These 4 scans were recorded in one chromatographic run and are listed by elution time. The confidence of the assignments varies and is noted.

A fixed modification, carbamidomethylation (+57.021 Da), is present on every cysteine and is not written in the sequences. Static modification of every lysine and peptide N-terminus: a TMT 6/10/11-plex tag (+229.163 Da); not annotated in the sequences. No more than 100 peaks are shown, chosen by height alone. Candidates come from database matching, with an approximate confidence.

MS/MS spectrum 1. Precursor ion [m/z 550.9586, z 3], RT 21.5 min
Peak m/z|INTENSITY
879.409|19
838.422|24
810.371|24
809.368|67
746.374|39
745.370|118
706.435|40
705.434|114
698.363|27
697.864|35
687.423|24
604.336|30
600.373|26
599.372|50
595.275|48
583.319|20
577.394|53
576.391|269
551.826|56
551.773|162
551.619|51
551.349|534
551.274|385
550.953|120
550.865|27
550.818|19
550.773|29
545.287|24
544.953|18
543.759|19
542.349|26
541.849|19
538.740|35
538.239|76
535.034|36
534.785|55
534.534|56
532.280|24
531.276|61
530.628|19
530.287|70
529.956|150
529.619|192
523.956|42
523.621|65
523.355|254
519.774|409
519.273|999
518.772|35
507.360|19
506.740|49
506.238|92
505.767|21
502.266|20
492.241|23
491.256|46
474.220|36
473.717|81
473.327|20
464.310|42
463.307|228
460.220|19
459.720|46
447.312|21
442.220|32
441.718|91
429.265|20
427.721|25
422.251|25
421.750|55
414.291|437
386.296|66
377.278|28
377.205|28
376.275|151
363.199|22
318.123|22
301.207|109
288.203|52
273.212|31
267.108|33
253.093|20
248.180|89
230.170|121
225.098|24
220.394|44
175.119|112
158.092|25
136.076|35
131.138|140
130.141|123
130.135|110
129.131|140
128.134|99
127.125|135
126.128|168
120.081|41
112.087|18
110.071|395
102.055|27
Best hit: M(+15.99)W(+31.99)VDHELSK (0.90)
Mods: oxidation on M1 and dioxidation on W2 | Chemical formula: C67[13C]8H117N15[15N]2O22S | Precursor mass error: +3.1 ppm | Cleavages seen: 7 of 8
Marked peaks: 376.275: y(1); 463.307: y(2); 576.391: y(3); 705.434: y(4); 421.750: y(5)^2; 377.205: b(1); 595.275: b(2); 809.368: b(4); 473.717: b(5)^2; 538.239: b(6)^2; 687.423: y(4)-H2O; 531.276: b(2)-CH4SO; 745.370: b(4)-CH4SO; 544.953: prec-H2O^3; 550.953: prec^3; 102.055: imm(E); 110.071: imm(H); 230.170: tag ion; 126.128: reporter ion; 127.125: reporter ion; 128.134: reporter ion; 129.131: reporter ion; 130.135: reporter ion; 130.141: reporter ion; 131.138: reporter ion; 377.278: y(1) 13C; 422.251: y(5)^2 13C; 464.310: y(2) 13C; 474.220: b(5)^2 13C; 532.280: b(2)-CH4SO 13C; 538.740: b(6)^2 13C; 545.287: prec-H2O^3 13C; 577.394: y(3) 13C; 706.435: y(4) 13C; 746.374: b(4)-CH4SO 13C; 810.371: b(4) 13C

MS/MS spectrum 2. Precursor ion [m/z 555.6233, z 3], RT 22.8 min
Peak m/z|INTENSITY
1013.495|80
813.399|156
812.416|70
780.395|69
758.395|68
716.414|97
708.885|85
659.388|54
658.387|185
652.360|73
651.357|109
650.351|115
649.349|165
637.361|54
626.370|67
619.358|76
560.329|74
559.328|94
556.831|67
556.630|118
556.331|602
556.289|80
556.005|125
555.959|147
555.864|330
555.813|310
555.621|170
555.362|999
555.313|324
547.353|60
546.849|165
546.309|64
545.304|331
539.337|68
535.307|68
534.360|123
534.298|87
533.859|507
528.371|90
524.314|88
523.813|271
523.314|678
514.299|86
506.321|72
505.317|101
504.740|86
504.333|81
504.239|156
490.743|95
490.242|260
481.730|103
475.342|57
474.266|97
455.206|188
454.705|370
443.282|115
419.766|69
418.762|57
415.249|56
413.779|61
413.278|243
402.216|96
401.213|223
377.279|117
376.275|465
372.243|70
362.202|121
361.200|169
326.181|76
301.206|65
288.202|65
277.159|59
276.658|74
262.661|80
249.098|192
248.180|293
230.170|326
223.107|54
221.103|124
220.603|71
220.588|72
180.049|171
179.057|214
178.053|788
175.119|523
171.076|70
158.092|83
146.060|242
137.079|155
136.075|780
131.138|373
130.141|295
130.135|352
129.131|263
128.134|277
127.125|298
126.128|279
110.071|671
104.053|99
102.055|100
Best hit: AAYNYAEHLPER selected as M+2 (0.90)
Mods: only the fixed ones | Chemical formula: C72[13C]4H112N19[15N]O22 | Cleavages seen: 9 of 11
Marked peaks: 175.119: y(1); 401.213: y(3); 514.299: y(4); 326.181: y(5)^2; 780.395: y(6); 301.206: b(1); 372.243: b(2); 649.349: b(4); 812.416: b(5); 158.092: y(1)-NH3; 102.055: imm(E); 110.071: imm(H); 136.075: imm(Y); 230.170: tag ion; 126.128: reporter ion; 127.125: reporter ion; 128.134: reporter ion; 129.131: reporter ion; 130.135: reporter ion; 130.141: reporter ion; 131.138: reporter ion; 137.079: imm(Y) 13C; 402.216: y(3) 13C; 650.351: b(4) 13C; 651.357: b(4) 13C2; 652.360: b(4) 13C3

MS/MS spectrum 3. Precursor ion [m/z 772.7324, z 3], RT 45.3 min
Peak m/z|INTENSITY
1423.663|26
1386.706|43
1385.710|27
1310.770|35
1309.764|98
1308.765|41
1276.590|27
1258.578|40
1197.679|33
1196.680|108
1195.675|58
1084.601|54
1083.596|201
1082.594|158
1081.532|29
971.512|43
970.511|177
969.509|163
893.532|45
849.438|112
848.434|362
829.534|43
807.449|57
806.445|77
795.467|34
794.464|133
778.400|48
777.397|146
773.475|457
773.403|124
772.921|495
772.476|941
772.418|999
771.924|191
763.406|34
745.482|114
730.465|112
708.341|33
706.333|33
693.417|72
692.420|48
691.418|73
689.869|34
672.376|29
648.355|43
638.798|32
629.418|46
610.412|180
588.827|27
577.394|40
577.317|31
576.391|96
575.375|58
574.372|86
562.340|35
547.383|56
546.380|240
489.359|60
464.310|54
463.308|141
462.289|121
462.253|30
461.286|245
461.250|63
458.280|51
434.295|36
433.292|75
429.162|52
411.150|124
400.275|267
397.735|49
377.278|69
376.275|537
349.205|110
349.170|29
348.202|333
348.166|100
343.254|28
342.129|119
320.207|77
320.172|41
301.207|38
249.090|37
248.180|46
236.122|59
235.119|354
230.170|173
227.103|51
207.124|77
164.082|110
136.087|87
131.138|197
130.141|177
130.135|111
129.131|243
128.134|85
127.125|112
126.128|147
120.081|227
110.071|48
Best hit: EAFAEAPQ(+0.98)DSFVTM(+15.99)GIK (0.98)
Mods: deamidation on Q8 and oxidation on M14 | Chemical formula: C98[13C]8H164N20[15N]2O33S | Precursor mass error: -0.3 ppm | Cleavages seen: 11 of 16
Marked peaks: 376.275: y(1); 489.359: y(2); 546.380: y(3); 693.417: y(4); 794.464: y(5); 397.735: y(5)^2; 893.532: y(6); 577.317: b(3); 648.355: b(4); 777.397: b(5); 848.434: b(6); 1276.590: b(10); 1423.663: b(11); 629.418: y(4)-CH4SO; 730.465: y(5)-CH4SO; 829.534: y(6)-CH4SO; 1258.578: b(10)-H2O; 342.129: internal PQ(+0.98)D; 429.162: internal PQ(+0.98)DS; 120.081: imm(F); 230.170: tag ion; 126.128: reporter ion; 127.125: reporter ion; 128.134: reporter ion; 129.131: reporter ion; 130.135: reporter ion; 130.141: reporter ion; 131.138: reporter ion; 377.278: y(1) 13C; 547.383: y(3) 13C; 778.400: b(5) 13C; 795.467: y(5) 13C; 849.438: b(6) 13C

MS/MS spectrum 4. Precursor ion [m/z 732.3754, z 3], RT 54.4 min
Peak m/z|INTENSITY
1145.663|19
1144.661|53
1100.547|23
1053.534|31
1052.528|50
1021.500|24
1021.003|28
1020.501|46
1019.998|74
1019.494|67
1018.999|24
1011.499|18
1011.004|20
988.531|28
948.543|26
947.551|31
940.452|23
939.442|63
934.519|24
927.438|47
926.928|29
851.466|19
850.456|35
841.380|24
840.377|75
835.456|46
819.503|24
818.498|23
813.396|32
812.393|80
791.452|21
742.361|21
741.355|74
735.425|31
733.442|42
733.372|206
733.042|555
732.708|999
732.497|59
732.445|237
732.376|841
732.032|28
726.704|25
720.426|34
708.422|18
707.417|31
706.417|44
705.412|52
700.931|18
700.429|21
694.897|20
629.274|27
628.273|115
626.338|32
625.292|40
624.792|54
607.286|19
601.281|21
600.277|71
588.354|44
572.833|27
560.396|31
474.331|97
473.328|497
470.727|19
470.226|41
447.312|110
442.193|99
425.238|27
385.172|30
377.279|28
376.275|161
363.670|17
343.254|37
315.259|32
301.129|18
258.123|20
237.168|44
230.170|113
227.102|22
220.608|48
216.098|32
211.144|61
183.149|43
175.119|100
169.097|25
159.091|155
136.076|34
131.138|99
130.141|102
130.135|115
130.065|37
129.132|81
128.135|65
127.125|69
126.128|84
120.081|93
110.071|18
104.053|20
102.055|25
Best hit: IYAGALEQGPEFFAFQR + a sodium ion in place of a proton (+21.982 Da) (site open) (0.65)
Marked peaks: 175.119: y(1); 624.792: y(10)^2; 926.928: y(16)^2; 343.254: b(1); 705.412: b(5); 818.498: b(6); 315.259: a(1); 726.704: prec-NH3^3; 732.376: prec^3; 102.055: imm(E); 120.081: imm(F); 136.076: imm(Y); 230.170: tag ion; 126.128: reporter ion; 127.125: reporter ion; 128.135: reporter ion; 129.132: reporter ion; 130.135: reporter ion; 130.141: reporter ion; 131.138: reporter ion; 625.292: y(10)^2 13C; 706.417: b(5) 13C; 707.417: b(5) 13C2; 708.422: b(5) 13C3; 732.708: prec^3 13C; 733.042: prec^3 13C2; 733.372: prec^3 13C3; 819.503: b(6) 13C

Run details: In terms of species, the sample is from Oceanidesulfovibrio marinus. The sample: run type: fraction series; strain: CS1; material: cells. Enzyme used for proteolysis: trypsin. Recorded with HCD fragmentation (instrument: Q Exactive Plus).